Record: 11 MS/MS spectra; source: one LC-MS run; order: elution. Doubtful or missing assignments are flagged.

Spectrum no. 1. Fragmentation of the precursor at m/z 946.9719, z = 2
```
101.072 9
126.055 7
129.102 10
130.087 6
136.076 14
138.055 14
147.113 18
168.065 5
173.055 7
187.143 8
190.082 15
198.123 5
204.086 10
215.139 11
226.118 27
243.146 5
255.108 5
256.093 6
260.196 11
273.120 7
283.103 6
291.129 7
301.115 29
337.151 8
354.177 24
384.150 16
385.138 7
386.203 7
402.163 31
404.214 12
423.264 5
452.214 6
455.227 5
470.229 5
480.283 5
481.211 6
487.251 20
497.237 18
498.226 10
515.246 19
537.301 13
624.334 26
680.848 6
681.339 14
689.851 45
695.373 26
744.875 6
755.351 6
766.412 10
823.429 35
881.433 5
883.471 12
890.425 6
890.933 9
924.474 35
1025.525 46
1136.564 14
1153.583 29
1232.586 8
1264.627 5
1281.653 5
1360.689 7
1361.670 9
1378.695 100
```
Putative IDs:
1. ITN(+0.98)GQPQQTTGAASGGYIK	favoured, 75%
2. ITNGQ(+0.98)PQQTTGAASGGYIK	outside chance, 20%
Protein's organism: Mus musculus
Ion assignments, taking the likeliest candidate: imm Q 101.072 | y1-H2O 129.102 | y1-NH3 130.087 | imm Y 136.076 | y1 147.113 | internal-N(+0.98)G 173.055 | a2 187.143 | internal-QP-CO 198.123 | b2 215.139 | internal-QP 226.118 | y2 260.196 | internal-ASGG 273.120 | internal-N(+0.98)GQ 301.115 | internal-QPQ 354.177 | internal-TN(+0.98)GQ 402.163 | y3 423.264 | internal-PQQT 455.227 | y4 480.283 | a5 487.251 | b5-H2O 497.237 | b5 515.246 | y5 537.301 | y6 624.334 | y14-H2O^2 680.848 | y14-NH3^2 681.339 | y14^2 689.851 | y7 695.373 | y15-H2O^2 744.875 | y8 766.412 | y9 823.429 | y18^2 890.425 | y18^2 isotope 890.933 | y10 924.474 | y11 1025.525 | y12-NH3 1136.564 | y12 1153.583 | y13-NH3 1264.627 | y13 1281.653 | y14-H2O 1360.689 | y14-NH3 1361.670 | y14 1378.695

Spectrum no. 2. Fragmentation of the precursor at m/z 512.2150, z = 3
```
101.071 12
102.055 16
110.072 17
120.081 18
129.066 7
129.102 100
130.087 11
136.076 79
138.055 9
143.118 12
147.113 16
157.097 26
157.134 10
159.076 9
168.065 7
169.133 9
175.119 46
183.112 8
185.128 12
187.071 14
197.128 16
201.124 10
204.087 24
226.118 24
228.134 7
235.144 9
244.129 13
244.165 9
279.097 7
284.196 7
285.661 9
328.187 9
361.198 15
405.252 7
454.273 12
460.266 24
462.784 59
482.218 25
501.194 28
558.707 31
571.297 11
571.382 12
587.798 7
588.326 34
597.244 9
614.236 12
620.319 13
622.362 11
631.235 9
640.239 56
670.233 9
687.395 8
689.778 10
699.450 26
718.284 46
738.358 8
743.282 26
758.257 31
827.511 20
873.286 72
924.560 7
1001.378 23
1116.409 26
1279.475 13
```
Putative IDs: none found

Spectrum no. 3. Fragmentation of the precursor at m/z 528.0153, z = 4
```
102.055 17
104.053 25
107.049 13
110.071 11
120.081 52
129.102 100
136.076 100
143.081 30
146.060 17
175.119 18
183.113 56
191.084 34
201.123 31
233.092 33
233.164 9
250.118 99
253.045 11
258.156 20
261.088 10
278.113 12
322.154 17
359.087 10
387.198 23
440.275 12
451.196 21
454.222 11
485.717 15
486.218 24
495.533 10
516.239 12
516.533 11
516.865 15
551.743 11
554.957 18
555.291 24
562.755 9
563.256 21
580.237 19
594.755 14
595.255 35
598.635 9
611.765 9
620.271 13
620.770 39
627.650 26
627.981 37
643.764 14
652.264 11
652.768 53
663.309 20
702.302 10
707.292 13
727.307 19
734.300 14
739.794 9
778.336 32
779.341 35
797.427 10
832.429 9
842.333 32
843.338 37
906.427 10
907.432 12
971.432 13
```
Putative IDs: no peptide assigned

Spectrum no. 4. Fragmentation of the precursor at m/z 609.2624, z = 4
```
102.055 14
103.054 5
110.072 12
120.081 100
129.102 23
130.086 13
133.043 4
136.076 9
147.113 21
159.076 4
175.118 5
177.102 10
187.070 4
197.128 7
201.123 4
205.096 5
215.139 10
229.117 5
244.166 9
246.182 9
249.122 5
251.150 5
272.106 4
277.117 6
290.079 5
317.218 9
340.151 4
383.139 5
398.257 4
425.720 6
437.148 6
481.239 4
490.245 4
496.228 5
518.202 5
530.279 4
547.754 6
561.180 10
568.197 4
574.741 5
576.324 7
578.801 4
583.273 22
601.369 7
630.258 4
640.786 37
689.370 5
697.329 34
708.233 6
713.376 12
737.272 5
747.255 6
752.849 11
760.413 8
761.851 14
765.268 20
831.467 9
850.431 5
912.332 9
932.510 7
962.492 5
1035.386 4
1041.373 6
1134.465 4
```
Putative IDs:
1. C(+39.99)KC(+57.02)EFGFELDADEHHC(+57.02)VAVK	favoured, 75%
Ion assignments: imm E 102.055 | imm H 110.072 | imm F 120.081 | y1-H2O 129.102 | y1-NH3 130.086 | imm C(cam) 133.043 | y1 147.113 | internal-DA-CO 159.076 | internal-FG-CO 177.102 | internal-DA 187.070 | internal-LD-CO 201.123 | internal-FG 205.096 | internal-LD 229.117 | y2 246.182 | internal-EF-CO 249.122 | b2 272.106 | internal-EF 277.117 | internal-C(+57.02)E 290.079 | y3 317.218 | b6^2 383.139 | y7^2 425.720 | internal-C(+57.02)EF 437.148 | y8-H2O^2 481.239 | y8^2 490.245 | y9^2 547.754 | b4 561.180 | y10^2 583.273 | y11^2 640.786 | y12^2 697.329 | y6 713.376 | a6 737.272 | b6-H2O 747.255 | y13-H2O^2 752.849 | y13^2 761.851 | b6 765.268 | y7 850.431 | b7 912.332 | b8 1041.373

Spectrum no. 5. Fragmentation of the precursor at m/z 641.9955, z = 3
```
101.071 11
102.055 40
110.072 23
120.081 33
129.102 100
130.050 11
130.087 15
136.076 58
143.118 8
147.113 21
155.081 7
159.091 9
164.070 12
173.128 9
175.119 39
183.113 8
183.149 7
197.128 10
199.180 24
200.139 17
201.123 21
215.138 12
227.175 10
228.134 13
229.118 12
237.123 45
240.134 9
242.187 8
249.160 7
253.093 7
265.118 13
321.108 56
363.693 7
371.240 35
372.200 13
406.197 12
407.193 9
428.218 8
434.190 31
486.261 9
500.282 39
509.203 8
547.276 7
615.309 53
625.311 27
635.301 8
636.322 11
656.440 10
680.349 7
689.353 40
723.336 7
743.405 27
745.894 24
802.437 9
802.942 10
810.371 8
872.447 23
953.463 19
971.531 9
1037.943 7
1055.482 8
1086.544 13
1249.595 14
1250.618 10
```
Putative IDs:
1. (+27.99)-YELIKYDVEKDEPVR	favoured, 80%
Ion assignments: imm E 102.055 | imm Y 136.076 | a1 164.070 | y1 175.119 | internal-PV 197.128 | internal-LI-CO 199.180 | internal-VE-CO 201.123 | internal-LI 227.175 | internal-VE 229.118 | internal-IK 242.187 | b2 321.108 | y6-NH3^2 363.693 | y3 371.240 | a3 406.197 | internal-KYD 407.193 | y7-NH3^2 428.218 | b3 434.190 | y8^2 486.261 | y4 500.282 | b4 547.276 | y5 615.309 | y10^2 625.311 | parent-NH3^3 636.322 | y11-H2O^2 680.349 | y11^2 689.353 | y6 743.405 | y12^2 745.894 | y13^2 802.437 | y13^2 isotope 802.942 | y7 872.447 | b7 953.463 | y9 1086.544 | y10 1249.595

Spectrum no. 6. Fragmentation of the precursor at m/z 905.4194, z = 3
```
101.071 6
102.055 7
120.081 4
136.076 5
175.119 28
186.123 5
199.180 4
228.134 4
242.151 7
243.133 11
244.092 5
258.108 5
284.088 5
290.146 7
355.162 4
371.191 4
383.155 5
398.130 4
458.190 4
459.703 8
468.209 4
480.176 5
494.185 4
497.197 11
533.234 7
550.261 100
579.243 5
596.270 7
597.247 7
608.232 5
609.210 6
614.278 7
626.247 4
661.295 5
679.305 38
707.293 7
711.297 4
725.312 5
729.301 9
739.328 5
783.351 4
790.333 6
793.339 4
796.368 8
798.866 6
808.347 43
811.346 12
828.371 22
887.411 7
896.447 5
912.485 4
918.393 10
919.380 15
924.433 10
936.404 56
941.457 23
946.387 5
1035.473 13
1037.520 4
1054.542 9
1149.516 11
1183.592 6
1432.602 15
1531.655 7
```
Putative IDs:
1. AGLENEDVIIEVN(-17.03)GENVQEEPYDR	favoured, 65%
Ion assignments: a2 101.071 | imm E 102.055 | imm Y 136.076 | y1 175.119 | internal-VQ 228.134 | b3 242.151 | internal-LE 243.133 | internal-EN 244.092 | internal-QE 258.108 | internal-N(-17.03)GE 284.088 | y2 290.146 | b4 371.191 | internal-EVN(-17.03)G 383.155 | internal-N(-17.03)GEN 398.130 | internal-NEDV 458.190 | y7-H2O^2 459.703 | b5-NH3 468.209 | y4-NH3 533.234 | y4 550.261 | b6-H2O 596.270 | b6-NH3 597.247 | b6 614.278 | y5-H2O 661.295 | y5 679.305 | b7-H2O 711.297 | b7 729.301 | y6-H2O 790.333 | y6 808.347 | b8-NH3 811.346 | b8 828.371 | y7-H2O 918.393 | y7-NH3 919.380 | b9-NH3 924.433 | y7 936.404 | b9 941.457 | y8 1035.473 | b10-NH3 1037.520 | b10 1054.542 | y9 1149.516 | b11 1183.592 | y12 1432.602 | y13 1531.655

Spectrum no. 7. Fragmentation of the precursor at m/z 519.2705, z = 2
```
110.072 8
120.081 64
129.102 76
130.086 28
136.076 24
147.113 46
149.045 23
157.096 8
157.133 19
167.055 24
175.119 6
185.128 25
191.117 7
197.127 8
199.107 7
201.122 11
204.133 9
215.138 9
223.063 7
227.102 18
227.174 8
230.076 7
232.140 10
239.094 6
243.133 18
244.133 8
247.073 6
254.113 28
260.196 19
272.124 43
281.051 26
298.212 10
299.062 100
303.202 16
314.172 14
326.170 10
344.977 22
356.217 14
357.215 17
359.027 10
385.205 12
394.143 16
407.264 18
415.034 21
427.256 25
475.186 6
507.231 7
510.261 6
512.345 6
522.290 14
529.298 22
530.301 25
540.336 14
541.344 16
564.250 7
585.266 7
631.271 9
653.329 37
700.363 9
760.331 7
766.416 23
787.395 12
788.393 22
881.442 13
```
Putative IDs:
1. (+27.99)-KDIMDFLK	probable, 85%
Intensity explained: 42% | Bonds covered: 7 of 7 | Residues the ladder does not order: none
Ion assignments: imm F 120.081 | a1 129.102 | y1-NH3 130.086 | y1 147.113 | b1 157.096 | internal-MD 247.073 | b2-H2O 254.113 | y2 260.196 | b2 272.124 | a3 357.215 | b3 385.205 | internal-MDF 394.143 | y3 407.264 | internal-DIMD 475.186 | parent-H2O^2 510.261 | y4 522.290 | b5 631.271 | y5 653.329 | b6-H2O 760.331 | y6 766.416 | y7 881.442

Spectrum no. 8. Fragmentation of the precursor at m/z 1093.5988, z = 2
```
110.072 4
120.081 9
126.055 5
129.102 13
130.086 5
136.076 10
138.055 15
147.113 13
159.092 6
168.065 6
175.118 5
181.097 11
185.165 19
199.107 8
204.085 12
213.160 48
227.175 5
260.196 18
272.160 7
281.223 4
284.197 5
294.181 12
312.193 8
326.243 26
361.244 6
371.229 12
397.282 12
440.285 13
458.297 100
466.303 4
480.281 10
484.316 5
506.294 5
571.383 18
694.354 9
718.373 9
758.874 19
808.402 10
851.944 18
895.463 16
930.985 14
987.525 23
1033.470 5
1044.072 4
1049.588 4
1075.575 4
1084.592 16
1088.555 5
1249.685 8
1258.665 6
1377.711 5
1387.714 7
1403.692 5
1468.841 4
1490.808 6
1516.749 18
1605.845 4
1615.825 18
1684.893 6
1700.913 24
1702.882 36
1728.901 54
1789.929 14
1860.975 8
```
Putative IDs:
1. VLLASPDLQEAVEEVLPTLK + a sodium ion in place of a proton (+21.982 Da) (site open)	probable, 90%
Protein's organism: Mus musculus
Ion assignments: y1-H2O 129.102 | y1-NH3 130.086 | y1 147.113 | internal-PT-H2O 181.097 | a2 185.165 | internal-PT 199.107 | b2 213.160 | internal-LL 227.175 | y2 260.196 | internal-LAS 272.160 | internal-LPT-H2O 294.181 | internal-LPT 312.193 | b3 326.243 | y3 361.244 | b4 397.282 | y4-H2O 440.285 | y4 458.297 | b5-H2O 466.303 | b5 484.316 | y5 571.383 | y15^2 851.944 | y16^2 895.463 | y17^2 930.985 | y18^2 987.525 | y19^2 1044.072 | parent-H2O^2 1084.592 | b10 1088.555 | y11 1249.685 | b12 1258.665 | y12 1377.711 | b13 1387.714 | y13 1490.808 | b14 1516.749 | y14 1605.845 | b15 1615.825 | y15-H2O 1684.893 | a16 1700.913 | y15 1702.882 | b16 1728.901 | y16 1789.929 | y17 1860.975

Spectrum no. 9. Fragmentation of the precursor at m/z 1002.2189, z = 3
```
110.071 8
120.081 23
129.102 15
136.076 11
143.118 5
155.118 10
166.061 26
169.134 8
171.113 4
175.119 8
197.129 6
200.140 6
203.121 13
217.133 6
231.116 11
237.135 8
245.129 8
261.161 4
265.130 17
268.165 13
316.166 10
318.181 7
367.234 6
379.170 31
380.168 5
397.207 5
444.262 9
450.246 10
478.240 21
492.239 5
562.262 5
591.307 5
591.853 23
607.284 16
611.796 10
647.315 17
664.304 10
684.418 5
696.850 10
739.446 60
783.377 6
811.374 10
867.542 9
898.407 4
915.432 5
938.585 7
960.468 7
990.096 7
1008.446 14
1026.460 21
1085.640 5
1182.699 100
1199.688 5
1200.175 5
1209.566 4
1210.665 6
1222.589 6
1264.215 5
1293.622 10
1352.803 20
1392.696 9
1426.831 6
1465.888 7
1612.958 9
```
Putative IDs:
1. (+27.99)-HVNVEGFSQPVAVFLGIPFAKPPLGSLR	favoured, 80%
Ion assignments: imm H 110.071 | imm F 120.081 | internal-VA-CO 143.118 | b1 166.061 | internal-PV-CO 169.134 | internal-VA 171.113 | y1 175.119 | internal-PV 197.129 | internal-AK 200.140 | internal-PF-CO 217.133 | a2 237.135 | internal-PF 245.129 | internal-FL 261.161 | b2 265.130 | internal-PVA 268.165 | internal-PFA 316.166 | internal-AVF 318.181 | internal-PVAV 367.234 | b3 379.170 | internal-PFAK 444.262 | a4 450.246 | b4 478.240 | b10^2 562.262 | y11^2 591.853 | b5 607.284 | b11^2 611.796 | b12^2 647.315 | b6 664.304 | b13^2 696.850 | y7 739.446 | a7 783.377 | b7 811.374 | y8 867.542 | b8 898.407 | y9 938.585 | y19^2 990.096 | b9-H2O 1008.446 | b9 1026.460 | y10 1085.640 | y11 1182.699 | y23^2 1199.688 | b11 1222.589 | y24^2 1264.215 | b12 1293.622 | y13 1352.803 | b13 1392.696 | y14 1465.888 | y15 1612.958

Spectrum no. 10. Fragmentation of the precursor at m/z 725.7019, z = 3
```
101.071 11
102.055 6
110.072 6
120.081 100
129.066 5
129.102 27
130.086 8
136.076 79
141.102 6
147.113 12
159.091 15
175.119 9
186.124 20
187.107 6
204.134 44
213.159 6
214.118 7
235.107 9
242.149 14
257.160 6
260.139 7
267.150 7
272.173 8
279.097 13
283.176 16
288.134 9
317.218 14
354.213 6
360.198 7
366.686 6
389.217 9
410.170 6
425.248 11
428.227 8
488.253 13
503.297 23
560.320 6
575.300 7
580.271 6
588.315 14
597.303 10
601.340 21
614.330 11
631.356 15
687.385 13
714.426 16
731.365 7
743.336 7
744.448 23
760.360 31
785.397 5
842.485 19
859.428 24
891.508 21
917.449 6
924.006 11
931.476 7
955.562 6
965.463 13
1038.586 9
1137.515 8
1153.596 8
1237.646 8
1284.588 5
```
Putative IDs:
1. GDPK(+57.02)AAYVYDFFLQWIGK	outside chance, 35%
2. (+57.02)-GDPKAAYVYDFFLQWIGK	outside chance, 25%
3. GD(+57.02)PKAAYVYDFFLQWIGK	outside chance, 10%
Ion assignments, taking the likeliest candidate: imm Q 101.071 | imm F 120.081 | y1-H2O 129.102 | y1-NH3 130.086 | imm Y 136.076 | y1 147.113 | imm W 159.091 | y2-H2O 186.124 | y2-NH3 187.107 | y2 204.134 | internal-AY 235.107 | internal-LQ 242.149 | internal-K(+57.02)A 257.160 | internal-YD 279.097 | internal-PK(+57.02) 283.176 | y3 317.218 | internal-PK(+57.02)A 354.213 | internal-FLQ 389.217 | internal-DFF 410.170 | internal-PK(+57.02)AA 425.248 | internal-LQW 428.227 | y4 503.297 | internal-FLQW 575.300 | b6-NH3 580.271 | internal-PK(+57.02)AAY 588.315 | b6 597.303 | y5-NH3 614.330 | y5 631.356 | internal-PK(+57.02)AAYV 687.385 | b7-NH3 743.336 | b7 760.360 | b8 859.428 | y7 891.508 | b10 1137.515 | y9 1153.596 | b11 1284.588

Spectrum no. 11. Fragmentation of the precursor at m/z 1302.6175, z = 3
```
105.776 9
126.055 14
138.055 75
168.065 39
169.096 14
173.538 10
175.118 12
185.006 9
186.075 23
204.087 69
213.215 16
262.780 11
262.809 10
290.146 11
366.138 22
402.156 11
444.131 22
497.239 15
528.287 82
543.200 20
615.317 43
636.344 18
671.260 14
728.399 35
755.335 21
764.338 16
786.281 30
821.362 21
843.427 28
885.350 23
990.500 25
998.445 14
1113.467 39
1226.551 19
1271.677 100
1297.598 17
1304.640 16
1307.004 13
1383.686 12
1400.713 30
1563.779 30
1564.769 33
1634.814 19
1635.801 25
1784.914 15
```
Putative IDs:
1. C(+39.99)HYVGADVLDLAETMVASADGLAYEPALFDLSPQQR	favoured, 70%
Ion assignments: internal-PA 169.096 | y1 175.118 | b3 444.131 | y4 528.287 | b4 543.200 | y5 615.317 | y11^2 636.344 | b6 671.260 | y6 728.399 | b14-H2O^2 755.335 | b14^2 764.338 | b7 786.281 | y7 843.427 | b8 885.350 | y8 990.500 | b9 998.445 | b10 1113.467 | b11 1226.551 | y11 1271.677 | b12 1297.598 | y12-NH3 1383.686 | y12 1400.713 | y13 1563.779 | y14 1634.814

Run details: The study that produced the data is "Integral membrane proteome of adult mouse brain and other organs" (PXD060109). Sample source (organism): Mus musculus. Experimental condition: genotype: wild type; material: kidney; extract: integral membrane fraction (carbonate-extracted); time: adult. Digest: trypsin.